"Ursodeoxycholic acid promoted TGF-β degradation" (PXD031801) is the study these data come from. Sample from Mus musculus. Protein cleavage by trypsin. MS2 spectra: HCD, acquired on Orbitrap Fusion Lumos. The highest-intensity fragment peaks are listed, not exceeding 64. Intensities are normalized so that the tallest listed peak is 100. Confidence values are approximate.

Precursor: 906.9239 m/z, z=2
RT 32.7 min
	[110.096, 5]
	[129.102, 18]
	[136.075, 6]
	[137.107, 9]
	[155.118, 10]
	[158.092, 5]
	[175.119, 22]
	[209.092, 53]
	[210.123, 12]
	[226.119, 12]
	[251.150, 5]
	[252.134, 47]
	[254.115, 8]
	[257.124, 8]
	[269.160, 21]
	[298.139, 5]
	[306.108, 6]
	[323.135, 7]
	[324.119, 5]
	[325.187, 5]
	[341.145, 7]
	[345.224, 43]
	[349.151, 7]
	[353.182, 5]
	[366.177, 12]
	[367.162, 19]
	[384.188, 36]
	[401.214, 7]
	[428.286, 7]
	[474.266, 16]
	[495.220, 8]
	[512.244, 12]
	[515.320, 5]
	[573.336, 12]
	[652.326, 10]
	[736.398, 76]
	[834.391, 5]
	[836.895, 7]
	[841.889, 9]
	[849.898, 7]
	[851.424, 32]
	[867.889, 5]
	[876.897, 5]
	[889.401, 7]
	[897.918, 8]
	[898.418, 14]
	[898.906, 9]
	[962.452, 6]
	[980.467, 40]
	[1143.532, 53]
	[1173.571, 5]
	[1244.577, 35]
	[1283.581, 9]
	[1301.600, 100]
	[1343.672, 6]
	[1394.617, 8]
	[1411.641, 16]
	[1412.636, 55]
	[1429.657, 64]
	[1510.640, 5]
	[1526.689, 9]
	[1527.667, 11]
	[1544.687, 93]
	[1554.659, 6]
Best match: [+26.0157]-NKDQGTYEDYVEGLR (probable, 85%)
Mass error: +0.4 ppm
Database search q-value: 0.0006
Organism: Mus musculus
What each peak is:
1301.600  y11
1544.687  y13
736.398  y6
1429.657  y12
1412.636  y12-NH3
1143.532  y9
252.134  b2-NH3
345.224  y3
980.467  y8
384.188  b3
1244.577  y10
851.424  y7
175.119  y1
269.160  b2
367.162  b3-NH3
474.266  y4
1411.641  y12-H2O
898.418  prec-H2O++ isotope
512.244  b4
366.177  b3-H2O
573.336  y5
1527.667  y13-NH3
1283.581  y11-H2O
897.918  prec-H2O++
495.220  b4-NH3
836.895  y14++
962.452  y8-H2O
136.075  imm(Y)
251.150  b2-H2O
158.092  y1-NH3
834.391  y7-NH3